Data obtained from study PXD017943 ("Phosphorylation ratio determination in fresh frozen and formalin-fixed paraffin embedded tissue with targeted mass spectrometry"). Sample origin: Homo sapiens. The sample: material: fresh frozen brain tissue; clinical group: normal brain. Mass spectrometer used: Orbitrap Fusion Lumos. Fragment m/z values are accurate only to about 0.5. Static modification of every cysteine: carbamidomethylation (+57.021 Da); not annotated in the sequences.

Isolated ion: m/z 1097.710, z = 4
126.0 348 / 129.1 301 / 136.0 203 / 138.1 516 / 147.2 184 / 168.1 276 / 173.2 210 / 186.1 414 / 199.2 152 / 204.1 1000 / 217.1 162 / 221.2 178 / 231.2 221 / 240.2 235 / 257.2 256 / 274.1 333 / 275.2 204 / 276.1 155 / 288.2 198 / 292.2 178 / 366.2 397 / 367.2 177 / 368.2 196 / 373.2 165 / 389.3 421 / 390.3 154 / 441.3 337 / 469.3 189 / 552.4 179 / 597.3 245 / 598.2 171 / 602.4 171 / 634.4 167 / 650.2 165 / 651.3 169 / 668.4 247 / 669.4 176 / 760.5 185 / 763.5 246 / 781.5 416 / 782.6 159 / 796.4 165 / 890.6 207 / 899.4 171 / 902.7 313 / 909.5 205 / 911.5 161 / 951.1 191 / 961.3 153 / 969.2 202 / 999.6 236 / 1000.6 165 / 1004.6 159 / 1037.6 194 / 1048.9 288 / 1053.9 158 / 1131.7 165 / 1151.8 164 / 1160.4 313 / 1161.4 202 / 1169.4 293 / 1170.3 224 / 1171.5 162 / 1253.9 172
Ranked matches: no confident match
Observed mass: 4386.811 Da